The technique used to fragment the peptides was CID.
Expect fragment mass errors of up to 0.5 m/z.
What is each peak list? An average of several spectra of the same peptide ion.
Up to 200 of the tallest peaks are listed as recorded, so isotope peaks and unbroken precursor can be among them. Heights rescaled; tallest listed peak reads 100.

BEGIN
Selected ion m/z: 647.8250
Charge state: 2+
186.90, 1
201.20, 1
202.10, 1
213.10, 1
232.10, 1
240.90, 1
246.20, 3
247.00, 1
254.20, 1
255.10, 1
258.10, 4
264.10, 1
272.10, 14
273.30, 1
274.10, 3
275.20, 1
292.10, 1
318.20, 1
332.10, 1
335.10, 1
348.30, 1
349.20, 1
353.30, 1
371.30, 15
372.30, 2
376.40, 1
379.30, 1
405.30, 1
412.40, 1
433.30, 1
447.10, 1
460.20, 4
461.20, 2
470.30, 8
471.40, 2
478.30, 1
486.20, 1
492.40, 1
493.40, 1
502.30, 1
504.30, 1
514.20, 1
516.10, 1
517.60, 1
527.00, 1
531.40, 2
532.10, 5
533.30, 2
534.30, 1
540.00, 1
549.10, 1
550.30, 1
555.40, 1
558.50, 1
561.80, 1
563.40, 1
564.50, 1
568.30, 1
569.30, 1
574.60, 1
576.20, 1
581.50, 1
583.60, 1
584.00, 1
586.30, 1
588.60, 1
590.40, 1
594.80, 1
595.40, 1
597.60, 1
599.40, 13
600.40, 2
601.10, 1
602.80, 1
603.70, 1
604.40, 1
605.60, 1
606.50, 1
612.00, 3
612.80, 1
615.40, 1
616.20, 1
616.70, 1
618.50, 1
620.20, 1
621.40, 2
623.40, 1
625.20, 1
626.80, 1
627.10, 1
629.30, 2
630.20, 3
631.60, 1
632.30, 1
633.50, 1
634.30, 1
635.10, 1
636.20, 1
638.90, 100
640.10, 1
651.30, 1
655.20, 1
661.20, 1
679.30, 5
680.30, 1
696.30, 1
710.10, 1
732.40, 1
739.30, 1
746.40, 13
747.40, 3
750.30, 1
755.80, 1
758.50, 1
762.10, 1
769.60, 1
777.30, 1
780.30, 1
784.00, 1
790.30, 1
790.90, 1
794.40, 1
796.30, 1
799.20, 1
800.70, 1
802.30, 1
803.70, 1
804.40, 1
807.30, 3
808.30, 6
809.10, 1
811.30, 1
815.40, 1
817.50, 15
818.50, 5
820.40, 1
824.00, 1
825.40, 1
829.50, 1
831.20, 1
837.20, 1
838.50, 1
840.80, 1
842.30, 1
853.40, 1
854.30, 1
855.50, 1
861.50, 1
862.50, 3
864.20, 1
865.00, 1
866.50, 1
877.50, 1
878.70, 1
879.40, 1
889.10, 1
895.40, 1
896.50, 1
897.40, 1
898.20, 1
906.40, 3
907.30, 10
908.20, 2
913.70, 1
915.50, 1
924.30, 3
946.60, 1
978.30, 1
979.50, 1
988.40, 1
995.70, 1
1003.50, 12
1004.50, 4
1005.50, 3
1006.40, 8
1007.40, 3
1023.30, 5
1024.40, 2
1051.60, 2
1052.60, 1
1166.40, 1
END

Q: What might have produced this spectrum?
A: QYGEAFEVVPR
Reliability: near certain, 99%
Competing matches: none

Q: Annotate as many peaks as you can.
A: 272.10: y2, 274.10: b2-H2O, 371.30: y3, 372.30: y3 M+1, 460.20: b4-H2O, 470.30: y4, 471.40: y4 M+1, 531.40: b5-H2O, 532.10: b5-NH3, 599.40: y5, 600.40: y5 M+1, 638.90: parent-H2O²⁺, 679.30: b6-NH3, 680.30: b6-NH3 M+1, 746.40: y6, 747.40: y6 M+1, 807.30: b7-H2O, 808.30: b7-NH3, 817.50: y7, 818.50: y7 M+1, 906.40: b8-H2O, 907.30: b8-NH3, 908.20: b8-NH3 M+1, 924.30: b8, 1003.50: y9, 1004.50: y9 M+1, 1006.40: b9-NH3, 1007.40: b9-NH3 M+1, 1023.30: b9, 1024.40: b9 M+1

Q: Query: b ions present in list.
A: b8 and b9.

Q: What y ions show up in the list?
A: y2, y3, y4, y5, y6, y7 and y9.